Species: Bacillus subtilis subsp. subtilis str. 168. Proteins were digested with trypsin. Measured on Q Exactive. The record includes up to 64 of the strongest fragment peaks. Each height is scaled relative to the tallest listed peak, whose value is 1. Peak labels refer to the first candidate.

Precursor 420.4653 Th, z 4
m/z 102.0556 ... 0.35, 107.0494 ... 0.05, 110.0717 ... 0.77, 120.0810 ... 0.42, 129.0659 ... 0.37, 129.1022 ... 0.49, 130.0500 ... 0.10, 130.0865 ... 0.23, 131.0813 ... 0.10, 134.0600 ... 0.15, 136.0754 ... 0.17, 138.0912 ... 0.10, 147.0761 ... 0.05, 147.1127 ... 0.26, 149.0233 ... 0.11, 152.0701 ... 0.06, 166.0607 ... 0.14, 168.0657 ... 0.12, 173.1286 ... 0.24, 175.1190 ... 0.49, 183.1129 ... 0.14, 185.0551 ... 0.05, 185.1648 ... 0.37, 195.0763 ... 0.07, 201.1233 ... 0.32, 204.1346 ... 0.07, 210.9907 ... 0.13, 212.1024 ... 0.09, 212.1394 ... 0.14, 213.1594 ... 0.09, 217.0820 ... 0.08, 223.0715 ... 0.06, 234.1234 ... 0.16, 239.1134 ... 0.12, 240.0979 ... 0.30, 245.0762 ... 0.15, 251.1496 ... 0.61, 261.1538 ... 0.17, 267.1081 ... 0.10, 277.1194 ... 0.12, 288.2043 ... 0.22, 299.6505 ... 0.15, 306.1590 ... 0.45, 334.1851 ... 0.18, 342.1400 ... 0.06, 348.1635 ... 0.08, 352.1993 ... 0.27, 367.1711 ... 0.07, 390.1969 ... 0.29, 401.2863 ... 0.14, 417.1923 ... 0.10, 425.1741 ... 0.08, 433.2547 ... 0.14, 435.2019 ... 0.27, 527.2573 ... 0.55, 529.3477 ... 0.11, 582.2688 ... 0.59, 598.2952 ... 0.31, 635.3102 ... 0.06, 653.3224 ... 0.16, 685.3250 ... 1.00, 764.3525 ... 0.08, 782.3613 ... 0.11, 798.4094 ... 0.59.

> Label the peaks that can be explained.
147.1127: y1; 204.1346: y2; 261.1538: y3; 131.0813: y3 2+; 390.1969: y4; 527.2573: y5; 598.2952: y6; 299.6505: y6 2+; 685.3250: y7; 798.4094: y8; 251.1496: b2; 352.1993: b3; 653.3224: b6; 782.3613: b7; 129.1022: y1-H2O; 130.0865: y1-NH3; 334.1851: b3-H2O; 433.2547: b4-H2O; 635.3102: b6-H2O; 764.3525: b7-H2O; 173.1286: internal-TV-CO; 183.1129: internal-TV-H2O; 185.1648: internal-VL-CO; 201.1233: internal-TV; 213.1594: internal-VL; 217.0820: internal-DE-CO; 239.1134: internal-HT; 245.0762: internal-DE; 267.1081: internal-HE; 425.1741: internal-SAHE; 102.0556: Imm-E; 110.0717: Imm-H

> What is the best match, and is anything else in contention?
LHTVSDEVLSAHEGGK
Reliability: very high

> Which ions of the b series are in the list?
b2, b3, b6 and b7.

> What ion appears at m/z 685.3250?
Identity of m/z 685.3250: y7 - the last 7 residues (SAHEGGK), charge 1+.

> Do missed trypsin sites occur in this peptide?
No missed cleavages.

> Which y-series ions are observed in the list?
y1, y2, y3, y4, y5, y6, y7 and y8.